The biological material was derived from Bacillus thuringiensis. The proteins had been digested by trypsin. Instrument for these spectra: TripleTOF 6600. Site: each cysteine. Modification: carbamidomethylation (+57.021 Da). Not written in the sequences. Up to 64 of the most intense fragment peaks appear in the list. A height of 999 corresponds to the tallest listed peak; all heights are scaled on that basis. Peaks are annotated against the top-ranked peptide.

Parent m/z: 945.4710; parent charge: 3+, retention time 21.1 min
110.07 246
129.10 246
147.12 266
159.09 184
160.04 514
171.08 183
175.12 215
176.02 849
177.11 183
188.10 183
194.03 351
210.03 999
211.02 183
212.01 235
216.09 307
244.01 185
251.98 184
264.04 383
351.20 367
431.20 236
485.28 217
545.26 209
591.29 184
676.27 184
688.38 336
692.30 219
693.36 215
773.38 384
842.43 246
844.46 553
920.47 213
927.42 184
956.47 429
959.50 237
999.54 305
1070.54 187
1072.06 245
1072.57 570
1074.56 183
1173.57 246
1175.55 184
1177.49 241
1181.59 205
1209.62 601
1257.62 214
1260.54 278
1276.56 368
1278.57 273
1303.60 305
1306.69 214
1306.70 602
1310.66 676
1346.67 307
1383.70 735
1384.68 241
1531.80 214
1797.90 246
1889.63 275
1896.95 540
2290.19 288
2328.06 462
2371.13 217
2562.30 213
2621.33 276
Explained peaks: 110.07 is Imm-H; 129.10 is y1-H2O; 147.12 is y1; 188.10 is a2; 216.09 is b2; 351.20 is y3; 688.38 is y6; 692.30 is b7; 844.46 is y8; 959.50 is y9; 1072.06 is y19 2+; 1072.57 is y10; 1209.62 is y11; 1303.60 is b12; 1306.69 is y12; 1531.80 is y14; 1797.90 is y16; 1896.95 is y17; 2290.19 is y20; 2562.30 is y23
Interpretation: NTGGSQFFVVHEPQPHLDGVHTVFGK
Conf.: 99%
Modifications: none; Precursor mass error: -0.9 ppm; Neutral mass: 2833.391 Da; Residues the ladder does not order: N1-T2, G4-Q6, F8-V9, H11-E12, P13-Q14, G19-V20, H21-V23, F24-G25